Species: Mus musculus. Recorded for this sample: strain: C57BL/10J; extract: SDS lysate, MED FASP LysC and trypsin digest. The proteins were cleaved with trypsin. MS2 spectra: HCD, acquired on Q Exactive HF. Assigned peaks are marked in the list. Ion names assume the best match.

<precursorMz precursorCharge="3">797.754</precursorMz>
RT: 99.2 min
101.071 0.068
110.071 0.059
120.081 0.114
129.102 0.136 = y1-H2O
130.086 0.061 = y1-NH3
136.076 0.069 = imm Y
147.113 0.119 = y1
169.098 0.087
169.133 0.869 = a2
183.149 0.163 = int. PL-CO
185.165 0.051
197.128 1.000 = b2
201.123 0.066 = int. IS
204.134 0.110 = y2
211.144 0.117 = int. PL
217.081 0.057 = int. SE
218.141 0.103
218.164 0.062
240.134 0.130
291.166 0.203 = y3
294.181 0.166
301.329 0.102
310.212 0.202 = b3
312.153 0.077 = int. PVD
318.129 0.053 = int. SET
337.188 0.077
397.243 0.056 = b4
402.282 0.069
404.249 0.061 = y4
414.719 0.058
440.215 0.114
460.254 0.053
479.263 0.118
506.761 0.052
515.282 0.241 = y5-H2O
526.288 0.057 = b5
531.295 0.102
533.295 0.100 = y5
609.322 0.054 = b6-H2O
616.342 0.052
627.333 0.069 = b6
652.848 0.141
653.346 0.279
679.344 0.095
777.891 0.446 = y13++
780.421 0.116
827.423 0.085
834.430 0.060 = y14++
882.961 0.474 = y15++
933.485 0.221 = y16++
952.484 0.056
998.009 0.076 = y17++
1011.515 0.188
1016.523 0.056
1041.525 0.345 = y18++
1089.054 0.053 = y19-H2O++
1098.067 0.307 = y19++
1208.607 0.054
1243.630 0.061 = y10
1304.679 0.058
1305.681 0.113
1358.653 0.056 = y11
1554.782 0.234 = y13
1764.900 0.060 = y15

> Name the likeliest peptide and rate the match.
PVISETPLPVDLYRYDEISGK, 0.99

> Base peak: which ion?
m/z 197.128 is b2: the first 2 residues (PV), charge 1+.

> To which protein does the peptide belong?
Teneurin-2 (Tenm2, Q9WTS5), residues 2095 to 2115.

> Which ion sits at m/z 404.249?
m/z 404.249 is due to y4, that is, the last 4 residues (ISGK), charge 1+.